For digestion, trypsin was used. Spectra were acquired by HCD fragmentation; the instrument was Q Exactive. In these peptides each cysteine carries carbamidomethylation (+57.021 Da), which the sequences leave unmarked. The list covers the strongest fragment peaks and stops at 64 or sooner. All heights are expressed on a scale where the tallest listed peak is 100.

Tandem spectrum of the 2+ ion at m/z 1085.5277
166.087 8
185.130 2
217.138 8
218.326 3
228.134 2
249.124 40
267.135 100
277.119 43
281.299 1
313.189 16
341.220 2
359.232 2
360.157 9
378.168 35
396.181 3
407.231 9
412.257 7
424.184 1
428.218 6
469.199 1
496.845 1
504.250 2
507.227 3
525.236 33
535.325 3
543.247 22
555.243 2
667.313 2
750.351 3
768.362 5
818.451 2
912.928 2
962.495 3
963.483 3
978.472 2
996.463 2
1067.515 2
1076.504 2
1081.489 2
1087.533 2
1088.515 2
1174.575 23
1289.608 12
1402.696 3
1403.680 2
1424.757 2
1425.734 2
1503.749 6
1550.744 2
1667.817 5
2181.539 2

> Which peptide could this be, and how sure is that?
  MITGTYTIDPDGSGPEKPYK (very strong)

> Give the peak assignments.
m/z 407.231: y(3)
m/z 535.325: y(4)
m/z 818.451: y(7)
m/z 962.495: y(9)
m/z 1174.575: y(11)
m/z 1289.608: y(12)
m/z 1402.696: y(13)
m/z 1503.749: y(14)
m/z 912.928: y(17)++
m/z 504.250: b(5)
m/z 667.313: b(6)
m/z 768.362: b(7)
m/z 996.463: b(9)
m/z 750.351: b(7)-H2O
m/z 978.472: b(9)-H2O
m/z 217.138: a(2)

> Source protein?
Uncharacterized protein (NEMVEDRAFT_v1g223033, A7T6J3), residues 1 to 20 (other genes whose proteins hold it: 1).

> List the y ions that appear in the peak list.
y3, y4, y7, y9, y11, y12, y13, y14 and y17.